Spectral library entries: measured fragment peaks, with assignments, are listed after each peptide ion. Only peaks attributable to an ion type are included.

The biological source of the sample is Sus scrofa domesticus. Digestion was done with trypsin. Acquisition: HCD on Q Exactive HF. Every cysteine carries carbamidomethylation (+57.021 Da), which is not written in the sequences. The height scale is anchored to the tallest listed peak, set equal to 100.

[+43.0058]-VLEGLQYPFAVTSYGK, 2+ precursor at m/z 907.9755
143.081 27 b1
143.118 25 int. GL-CO
171.113 22 int. GL
204.134 12 y2
215.139 12 int. LE-CO
242.150 21 int. LQ
243.135 43 int. LE
256.166 55 b2
282.147 15 int. LEG-H2O
299.172 17 int. GLQ
300.156 66 int. LEG
316.166 14 int. PFA
367.197 18 y3
385.206 38 b3
442.231 91 b4
454.229 15 y4
516.285 13 int. PFAVT
555.275 46 y5
654.345 25 y6
725.386 20 y7
969.507 100 y9
1132.562 45 y10
1243.593 23 y11-NH3
1260.608 14 y11
1430.750 16 y13
1431.725 15 b13-NH3
Match probability: 90%